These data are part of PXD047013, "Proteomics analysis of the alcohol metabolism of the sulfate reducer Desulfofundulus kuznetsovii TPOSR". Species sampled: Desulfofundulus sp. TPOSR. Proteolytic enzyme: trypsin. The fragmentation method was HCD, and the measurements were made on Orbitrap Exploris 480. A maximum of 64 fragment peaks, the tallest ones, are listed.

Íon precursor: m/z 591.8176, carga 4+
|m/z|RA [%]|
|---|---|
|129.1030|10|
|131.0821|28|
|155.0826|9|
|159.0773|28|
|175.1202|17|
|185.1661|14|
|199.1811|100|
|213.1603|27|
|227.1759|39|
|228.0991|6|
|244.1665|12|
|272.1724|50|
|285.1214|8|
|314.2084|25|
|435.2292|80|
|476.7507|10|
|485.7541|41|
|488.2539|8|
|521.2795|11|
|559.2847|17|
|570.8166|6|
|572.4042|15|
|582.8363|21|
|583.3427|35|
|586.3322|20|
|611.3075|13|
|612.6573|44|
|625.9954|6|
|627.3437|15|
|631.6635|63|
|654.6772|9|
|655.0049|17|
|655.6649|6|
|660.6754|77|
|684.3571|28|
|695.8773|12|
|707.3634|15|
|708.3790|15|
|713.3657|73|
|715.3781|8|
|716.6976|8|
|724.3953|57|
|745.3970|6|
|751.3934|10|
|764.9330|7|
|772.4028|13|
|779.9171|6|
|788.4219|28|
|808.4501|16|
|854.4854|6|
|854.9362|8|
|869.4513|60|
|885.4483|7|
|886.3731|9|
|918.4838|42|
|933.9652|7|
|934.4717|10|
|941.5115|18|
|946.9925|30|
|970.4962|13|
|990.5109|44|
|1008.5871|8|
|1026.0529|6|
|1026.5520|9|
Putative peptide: ILSASGPYQGHLVRPSDGKEPR (0.99)
Mods: none | Calculated monoisotopic mass: 2363.2346 Da | Precursor error: +2.8 ppm | Bonds covered: 15 of 21 | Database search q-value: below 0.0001 | Precursor neutral mass: 2363.241 Da | Residues whose order the peaks leave open: G6-Y8, P15-D17, K19-E20
Peak identities:
199.18,a2
660.68,y18+++
713.37,y20+++
631.66,y17+++
724.40,y13++
272.17,y2
612.66,b18+++
990.51,y18++
918.48,b18++
227.18,b2
946.99,y17++
159.08,internal SA
131.08,internal SA-CO
788.42,y14++
684.36,y19+++
213.16,internal LV
314.21,b3
586.33,y5
175.12,y1
627.34,y11++
185.17,internal LV-CO
695.88,y12++
521.28,y9++
155.08,internal GP
715.38,y13-H2O++
885.45,y8
570.82,y10++